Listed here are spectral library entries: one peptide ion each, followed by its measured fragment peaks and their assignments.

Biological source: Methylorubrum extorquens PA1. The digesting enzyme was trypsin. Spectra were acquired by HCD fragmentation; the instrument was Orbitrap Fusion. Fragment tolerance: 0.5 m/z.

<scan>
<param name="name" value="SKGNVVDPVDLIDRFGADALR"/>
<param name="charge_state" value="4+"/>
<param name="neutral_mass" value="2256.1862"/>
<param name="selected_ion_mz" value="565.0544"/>
<x>120.22 143.13 169.16 175.02 185.22 201.24 271.02 312.31 359.23 389.20 394.13 418.29 427.19 453.67 469.02 486.32 487.34 495.71 510.90 520.10 528.50 546.49 549.33 567.43 585.41 602.38 610.78 624.11 654.61 681.57 682.37 700.50 704.51 731.15 749.55 779.51 780.49 823.01 837.22 1003.55</x>
<I>5 6 10 7 4 5 5 5 18 5 5 4 6 11 6 20 6 5 19 7 4 5 10 34 6 5 4 24 8 100 26 22 5 14 6 33 5 9 17 6</I>
<ann>"F immonium" "" "" "y1" "" "" "" "" "y3" "" "" "" "" "y8++" "" "b5" "b5 M+1" "" "y9++" "" "" "" "" "y10++" "" "y6" "" "y11++" "" "y12++ or y19+++" "" "b7" "" "y13++" "y7" "y14++" "" "" "y15++" "y9-NH3"</ann>
</scan>
Conf.: firm

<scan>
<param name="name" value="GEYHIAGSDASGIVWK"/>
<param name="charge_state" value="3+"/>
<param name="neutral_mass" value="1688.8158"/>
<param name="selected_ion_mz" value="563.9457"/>
<x>120.15 129.13 147.10 173.15 175.15 183.13 242.04 258.27 333.08 368.25 394.23 403.49 407.43 441.84 484.17 485.79 486.70 514.69 546.47 558.33 569.49 584.57 600.33 602.52 603.42 614.03 626.44 627.58 631.51 671.43 689.47 692.08 724.23 739.26 758.48 759.42 796.61 797.37 813.45 930.58</x>
<I>53 49 20 30 44 18 34 19 38 19 20 21 24 28 20 91 26 21 33 24 25 22 27 87 18 20 100 27 19 47 40 20 20 22 18 26 18 20 21 23</I>
<ann>"" "y1-H2O" "y1" "" "" "" "" "" "y2" "" "" "" "" "" "" "" "" "" "" "precursor-H2O+++" "" "" "b5" "y5 or y12++" "" "" "" "" "" "" "y6" "" "" "" "" "" "" "b8-H2O" "" "b9"</ann>
</scan>
Conf.: firm

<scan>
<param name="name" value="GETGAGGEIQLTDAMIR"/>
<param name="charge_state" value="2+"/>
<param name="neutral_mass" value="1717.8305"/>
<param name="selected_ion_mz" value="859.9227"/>
<x>159.09 175.15 187.05 288.23 300.24 326.19 327.15 357.13 370.17 372.24 398.27 416.21 419.17 455.20 473.11 490.28 512.31 605.33 641.35 682.00 688.14 706.49 707.53 736.46 754.29 767.00 819.40 820.37 842.28 850.98 851.59 929.64 930.43 947.54 948.53 1060.61 1061.68 1246.75 1303.74 1304.76</x>
<I>17 17 19 23 13 12 21 11 23 11 18 22 18 14 23 39 20 33 29 11 11 75 17 15 27 35 65 19 12 26 15 11 13 100 35 47 15 29 46 15</I>
<ann>"a2" "y1" "b2" "y2 or b3" "" "" "b4-H2O" "" "" "" "b5-H2O" "b5" "y3" "b6-H2O" "b6" "y4" "b7-H2O" "y5" "b8-H2O" "" "y13++" "y6" "y6 M+1" "" "b9-H2O" "y15++" "y7" "y7 M+1" "" "precursor-H2O++" "" "" "y8-NH3" "y8" "y8 M+1" "y9" "y9 M+1" "y11" "y12" "y12 M+1"</ann>
</scan>
Conf.: firm

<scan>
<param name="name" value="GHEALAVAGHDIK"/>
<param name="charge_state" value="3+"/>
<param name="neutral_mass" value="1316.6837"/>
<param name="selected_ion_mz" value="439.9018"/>
<x>129.28 143.10 147.12 173.10 175.20 178.01 185.22 195.09 253.07 260.07 276.22 285.34 295.87 310.06 324.17 372.74 375.18 378.10 381.11 395.15 396.10 406.05 462.29 466.10 466.84 494.36 508.28 516.23 546.25 550.78 555.00 561.44 566.82 569.33 570.64 579.31 580.29 590.41 640.33 647.51</x>
<I>75 28 36 21 27 26 23 37 34 43 35 20 31 24 37 67 44 27 56 27 21 30 55 22 39 31 64 36 32 31 21 23 64 39 22 87 31 28 100 47</I>
<ann>"" "" "y1" "" "" "" "" "b2" "" "y2" "" "y5++" "" "" "b3" "" "y3" "" "" "b4" "" "y8++" "y9++" "" "" "" "b5" "" "" "" "" "" "" "y5" "" "b6" "b6 M+1" "" "y6" ""</ann>
</scan>
Conf.: firm